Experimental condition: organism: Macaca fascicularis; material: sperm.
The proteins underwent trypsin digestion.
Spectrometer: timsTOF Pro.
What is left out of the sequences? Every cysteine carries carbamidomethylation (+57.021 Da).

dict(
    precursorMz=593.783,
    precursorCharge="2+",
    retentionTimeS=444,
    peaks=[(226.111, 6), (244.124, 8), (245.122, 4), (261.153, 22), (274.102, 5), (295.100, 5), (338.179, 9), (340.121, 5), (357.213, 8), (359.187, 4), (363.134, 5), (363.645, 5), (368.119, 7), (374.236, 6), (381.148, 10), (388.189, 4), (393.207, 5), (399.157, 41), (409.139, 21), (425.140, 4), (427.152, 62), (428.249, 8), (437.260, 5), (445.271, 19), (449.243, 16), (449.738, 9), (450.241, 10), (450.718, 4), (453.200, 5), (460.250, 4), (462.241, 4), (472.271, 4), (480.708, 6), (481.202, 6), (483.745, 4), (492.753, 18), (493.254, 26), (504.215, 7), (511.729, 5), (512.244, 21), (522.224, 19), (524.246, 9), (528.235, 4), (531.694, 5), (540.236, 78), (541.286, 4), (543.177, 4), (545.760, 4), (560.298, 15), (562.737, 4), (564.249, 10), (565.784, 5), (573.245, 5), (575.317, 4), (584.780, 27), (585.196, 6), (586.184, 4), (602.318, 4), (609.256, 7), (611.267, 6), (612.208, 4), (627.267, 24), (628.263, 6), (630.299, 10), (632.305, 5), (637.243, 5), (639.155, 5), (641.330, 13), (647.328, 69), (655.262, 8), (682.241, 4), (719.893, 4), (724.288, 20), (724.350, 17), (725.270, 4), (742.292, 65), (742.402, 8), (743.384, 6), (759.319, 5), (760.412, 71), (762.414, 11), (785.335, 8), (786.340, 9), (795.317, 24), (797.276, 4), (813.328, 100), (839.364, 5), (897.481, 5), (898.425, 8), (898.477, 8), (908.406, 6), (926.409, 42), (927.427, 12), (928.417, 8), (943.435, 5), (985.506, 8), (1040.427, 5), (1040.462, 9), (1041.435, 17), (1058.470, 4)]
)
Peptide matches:
1) SDSHLSDALNK (99%)
Mods: none; Molecular formula: C48H79N15O20; Explained intensity: 68%; Backbone bonds with an ion: 9 of 10; Precursor neutral mass: 1185.551 Da; Order taken from the database: S1-D2
What each peak is: 244.124 y2-NH3, 261.153 y2, 274.102 internal SDA, 338.179 internal SHL, 340.121 internal DSH, 357.213 y3-NH3, 374.236 y3, 399.157 a4, 409.139 b4-H2O, 427.152 b4, 428.249 y4-NH3, 445.271 y4, 449.243 y8 2+, 483.745 y9-H2O 2+, 492.753 y9 2+, 511.729 b10-H2O 2+, 512.244 a5, 522.224 b5-H2O, 540.236 b5, 560.298 y5, 584.780 precursor-H2O 2+, 609.256 b6-H2O, 627.267 b6, 630.299 y6-NH3, 647.328 y6, 724.288 b7-H2O, 742.292 b7, 742.402 y7-H2O, 743.384 y7-NH3, 760.412 y7, 785.335 a8, 795.317 b8-H2O, 813.328 b8, 908.406 b9-H2O, 926.409 b9, 1040.462 b10